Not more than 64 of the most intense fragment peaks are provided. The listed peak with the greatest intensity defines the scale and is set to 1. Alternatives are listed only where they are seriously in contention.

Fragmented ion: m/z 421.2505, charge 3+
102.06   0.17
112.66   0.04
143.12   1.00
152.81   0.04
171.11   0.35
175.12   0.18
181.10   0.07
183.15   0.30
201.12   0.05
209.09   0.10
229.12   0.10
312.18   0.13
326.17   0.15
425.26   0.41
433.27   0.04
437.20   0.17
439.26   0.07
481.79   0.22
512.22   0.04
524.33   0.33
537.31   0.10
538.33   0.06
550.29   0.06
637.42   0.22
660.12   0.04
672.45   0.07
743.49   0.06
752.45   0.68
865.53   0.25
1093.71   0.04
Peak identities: 175.12 y1, 312.18 y2, 425.26 y3, 524.33 y4, 637.42 y5, 752.45 y6, 865.53 y7, 433.27 y7(2+), 481.79 y8(2+), 171.11 b2, 537.31 y9-18(2+), 143.12 a2, 201.12 internal ID-28, 229.12 internal ID, 326.17 internal PID, 439.26 internal PIDL, 538.33 internal PIDLV, 102.06 imm E
Likeliest peptide: GLEPIDLVLHR, very strong
Mods: none
Intensity explained: 81%
Bond coverage: 9 of 10
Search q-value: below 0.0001
From protein: Adenine deaminase (ade, A0A8S0WR00)
Location: 35-45
Protein's organism: Acididesulfobacillus acetoxydans
Neutral mass: 1260.730 Da

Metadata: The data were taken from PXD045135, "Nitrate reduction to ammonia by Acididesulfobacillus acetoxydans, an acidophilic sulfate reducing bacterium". Sample species: Acididesulfobacillus acetoxydans. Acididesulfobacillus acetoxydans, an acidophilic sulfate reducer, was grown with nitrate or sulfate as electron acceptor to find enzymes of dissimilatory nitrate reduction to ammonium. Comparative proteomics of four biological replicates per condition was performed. The sample: strain: DSM 29876; material: cells; medium: anoxic basal medium with glycerol and yeast extract; time: mid-exponential phase; treatment: nitrate as electron acceptor (20 mM nitrate). The sample was digested using trypsin. Fragment spectra were generated by HCD and measured on Orbitrap Exploris 480.